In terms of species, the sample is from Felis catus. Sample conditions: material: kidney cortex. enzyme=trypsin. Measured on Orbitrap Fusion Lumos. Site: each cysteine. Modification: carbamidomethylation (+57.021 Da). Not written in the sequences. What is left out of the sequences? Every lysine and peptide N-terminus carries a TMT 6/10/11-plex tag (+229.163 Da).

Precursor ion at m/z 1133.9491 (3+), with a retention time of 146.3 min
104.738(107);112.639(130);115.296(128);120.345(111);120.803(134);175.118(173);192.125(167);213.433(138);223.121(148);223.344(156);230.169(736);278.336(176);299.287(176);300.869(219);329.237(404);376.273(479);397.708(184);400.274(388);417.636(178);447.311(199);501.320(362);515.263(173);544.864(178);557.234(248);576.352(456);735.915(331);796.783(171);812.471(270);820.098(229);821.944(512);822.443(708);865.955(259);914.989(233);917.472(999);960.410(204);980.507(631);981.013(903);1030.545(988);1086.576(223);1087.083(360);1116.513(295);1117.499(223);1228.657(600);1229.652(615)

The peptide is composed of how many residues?
25 amino acid residues.

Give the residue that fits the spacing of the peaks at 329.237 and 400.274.
Observed 71.037, residue mass 71.037, matched to alanine (A).

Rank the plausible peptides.
VATPVDWKDGDSVMVLPTIPEDEAK
Estimated confidence: near certain, 99%

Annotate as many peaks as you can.
230.17 -> tag ion; 329.24 -> b(1); 376.27 -> y(1); 400.27 -> b(2); 447.31 -> y(2); 501.32 -> b(3); 576.35 -> y(3); 735.92 -> b(9)++; 812.47 -> b(6); 821.94 -> b(11)++; 822.44 -> b(11)++ M+1; 914.99 -> b(13)++; 917.47 -> y(6); 980.51 -> b(14)++; 981.01 -> b(14)++ M+1; 1030.55 -> y(7); 1086.58 -> b(16)++; 1087.08 -> b(16)++ M+1; 1228.66 -> y(9); 1229.65 -> y(9) M+1